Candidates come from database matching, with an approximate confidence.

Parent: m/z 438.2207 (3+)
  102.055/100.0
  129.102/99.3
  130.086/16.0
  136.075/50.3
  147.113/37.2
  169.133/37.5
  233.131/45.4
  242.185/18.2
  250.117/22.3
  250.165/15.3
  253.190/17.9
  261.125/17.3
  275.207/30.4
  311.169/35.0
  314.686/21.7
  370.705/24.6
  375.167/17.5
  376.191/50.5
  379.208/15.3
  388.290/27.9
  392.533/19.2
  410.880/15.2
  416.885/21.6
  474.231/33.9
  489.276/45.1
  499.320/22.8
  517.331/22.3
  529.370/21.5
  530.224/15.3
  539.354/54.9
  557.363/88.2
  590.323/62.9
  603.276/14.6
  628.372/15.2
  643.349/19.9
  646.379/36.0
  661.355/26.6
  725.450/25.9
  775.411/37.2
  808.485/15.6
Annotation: 102.055 immonium E, 129.102 y1-H2O, 130.086 y1-NH3, 136.075 immonium Y, 147.113 y1, 233.131 a2, 250.165 y4-H2O^2, 261.125 b2, 275.207 y2, 311.169 b3-CH4SO, 314.686 y5-H2O^2, 375.167 b3, 379.208 y6-H2O^2, 388.290 y3, 416.885 prec-CH4SO^3, 474.231 b4-CH4SO, 499.320 y4-H2O, 517.331 y4, 603.276 b5-CH4SO, 628.372 y5-H2O, 646.379 y5, 775.411 y6
Proposed peptides: {"M[+15.9949]INYEEELKK": "99%"}
Elemental formula: C57H93N13O20S
Precursor error: +1.7 ppm
Explained intensity: 56%
Protein: Uncharacterized protein (BLCOC_09320, A0ABZ0U5V3)
Position in protein: 1-10
Protein's organism: Blautia producta

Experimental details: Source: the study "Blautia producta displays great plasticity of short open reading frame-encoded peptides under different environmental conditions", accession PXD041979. The specimen is from Blautia producta ATCC 27340 = DSM 2950. These conditions combined YCFA or BHI medium, different pH values and supplements (yeast extract, short-chain fatty acids or LPS). Full proteomes and low-molecular-weight fractions (after acidic or basic depletion of large proteins) were analysed by bottom-up proteomics, and two conditions were also analysed by top-down proteomics. Conditions of this sample: strain: DSM 2950; genome: CP039126; material: cells; time: exponential phase; medium: YCFA; extract: low-molecular-weight fraction, basic depletion (ACN/TEAB). The proteins underwent trypsin digestion. Fragmentation mode: HCD.